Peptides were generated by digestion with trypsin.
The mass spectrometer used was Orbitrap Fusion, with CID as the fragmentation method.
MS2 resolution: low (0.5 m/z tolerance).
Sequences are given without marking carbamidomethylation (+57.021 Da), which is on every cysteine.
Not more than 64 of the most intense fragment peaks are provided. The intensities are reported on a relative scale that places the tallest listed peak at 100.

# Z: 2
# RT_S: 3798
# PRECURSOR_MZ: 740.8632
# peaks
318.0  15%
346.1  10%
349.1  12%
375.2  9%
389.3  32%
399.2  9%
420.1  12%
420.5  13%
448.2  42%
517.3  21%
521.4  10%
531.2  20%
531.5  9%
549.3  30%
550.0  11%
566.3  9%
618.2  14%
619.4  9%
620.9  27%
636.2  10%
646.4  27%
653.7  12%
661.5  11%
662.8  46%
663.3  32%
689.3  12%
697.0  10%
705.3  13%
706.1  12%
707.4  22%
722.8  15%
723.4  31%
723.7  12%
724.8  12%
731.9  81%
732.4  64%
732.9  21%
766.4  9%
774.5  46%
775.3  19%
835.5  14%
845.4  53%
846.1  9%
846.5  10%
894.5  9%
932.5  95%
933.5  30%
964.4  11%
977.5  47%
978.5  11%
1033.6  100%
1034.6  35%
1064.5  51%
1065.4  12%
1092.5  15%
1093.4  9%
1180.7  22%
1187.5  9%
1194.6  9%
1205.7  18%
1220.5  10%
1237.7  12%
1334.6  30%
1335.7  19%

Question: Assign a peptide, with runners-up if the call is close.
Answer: GVSGFTSAQEQLEK
Conf.: 0.99
Other possibilities: none

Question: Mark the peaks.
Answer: 1033.6 y9, 932.5 y8, 731.9 precursor-H2O++, 845.4 y7, 774.5 y6, 662.8 y12++, 448.2 b5, 1034.6 y9 isotope, 389.3 y3, 1334.6 b13, 933.5 y8 isotope, 549.3 b6, 646.4 y5, 1180.7 y10, 707.4 b8, 517.3 y4, 775.3 y6 isotope, 1335.7 b13 isotope, 1205.7 b12, 1092.5 b11, 835.5 b9, 618.2 b7-H2O, 1237.7 y11, 689.3 b8-H2O, 964.4 b10, 521.4 a6, 1093.4 b11 isotope, 1187.5 b12-H2O